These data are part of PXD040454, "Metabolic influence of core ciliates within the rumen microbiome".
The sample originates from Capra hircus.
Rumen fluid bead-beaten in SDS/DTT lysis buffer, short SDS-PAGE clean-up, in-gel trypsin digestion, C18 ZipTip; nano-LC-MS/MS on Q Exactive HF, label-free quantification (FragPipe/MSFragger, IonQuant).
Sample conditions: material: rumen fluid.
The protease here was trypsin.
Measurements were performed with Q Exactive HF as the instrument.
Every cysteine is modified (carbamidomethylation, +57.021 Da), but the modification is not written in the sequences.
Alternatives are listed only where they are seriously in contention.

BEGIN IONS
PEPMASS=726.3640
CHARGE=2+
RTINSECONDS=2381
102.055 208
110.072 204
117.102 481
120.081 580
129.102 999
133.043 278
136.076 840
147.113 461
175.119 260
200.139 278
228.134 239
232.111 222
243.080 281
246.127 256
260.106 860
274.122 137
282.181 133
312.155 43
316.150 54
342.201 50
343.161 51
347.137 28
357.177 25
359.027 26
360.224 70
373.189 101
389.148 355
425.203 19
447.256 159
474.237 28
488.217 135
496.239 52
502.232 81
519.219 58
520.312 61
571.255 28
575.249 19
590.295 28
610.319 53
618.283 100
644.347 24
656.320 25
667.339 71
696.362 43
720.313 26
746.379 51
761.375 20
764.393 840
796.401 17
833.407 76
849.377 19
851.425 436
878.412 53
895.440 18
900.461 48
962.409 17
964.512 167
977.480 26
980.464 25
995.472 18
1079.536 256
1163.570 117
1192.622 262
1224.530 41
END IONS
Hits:
  VCLDLSPGYSNVK (confidence 99%)
PTMs: only the fixed ones
Bond coverage: 10 of 12
Ion assignments: y1 = 147.113; y3 = 360.224; y4 = 447.256; y5 = 610.319; y6 = 667.339; y7 = 764.393; y8 = 851.425; y9 = 964.512; y10 = 1079.536; y11 = 1192.622; b2 = 260.106; b3 = 373.189; b4 = 488.217; y1-H2O = 129.102; y7-H2O = 746.379; y8-H2O = 833.407; a2 = 232.111; internal-CL-CO = 246.127; internal-CL = 274.122; internal-DLS = 316.150; internal-LDL = 342.201; internal-CLD = 389.148; internal-CLDL = 502.232; internal-PGYSN = 519.219; imm. C(cam) = 133.043; imm. Y = 136.076